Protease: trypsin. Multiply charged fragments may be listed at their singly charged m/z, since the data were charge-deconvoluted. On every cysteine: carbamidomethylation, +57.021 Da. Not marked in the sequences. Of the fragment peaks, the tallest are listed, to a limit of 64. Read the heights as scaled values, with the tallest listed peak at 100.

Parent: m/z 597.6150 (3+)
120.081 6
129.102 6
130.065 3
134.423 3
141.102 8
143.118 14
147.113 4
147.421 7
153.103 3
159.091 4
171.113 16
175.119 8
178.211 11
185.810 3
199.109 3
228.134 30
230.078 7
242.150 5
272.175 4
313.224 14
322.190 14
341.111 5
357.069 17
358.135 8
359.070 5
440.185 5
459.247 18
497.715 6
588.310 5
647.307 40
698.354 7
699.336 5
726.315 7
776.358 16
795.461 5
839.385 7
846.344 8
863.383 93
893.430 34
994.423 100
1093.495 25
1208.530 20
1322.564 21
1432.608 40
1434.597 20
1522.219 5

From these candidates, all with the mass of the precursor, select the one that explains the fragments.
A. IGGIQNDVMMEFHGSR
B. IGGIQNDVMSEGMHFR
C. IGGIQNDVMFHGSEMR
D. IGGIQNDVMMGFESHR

IGGIQNDVMSEGMHFR (B).

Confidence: very strong, 99%
Assignments:
994.423 → y8
863.383 → y7
647.307 → y5
1432.608 → y12-H2O
228.134 → b3
1093.495 → y9
1322.564 → y11
1208.530 → y10
459.247 → y3
776.358 → y6
171.113 → b2
143.118 → a2
322.190 → y2
175.119 → y1
358.135 → QND internal
230.078 → ND internal
698.354 → b7
839.385 → y15(2+)
120.081 → F immonium
497.715 → y8(2+)
242.150 → IQ internal
153.103 → b2-H2O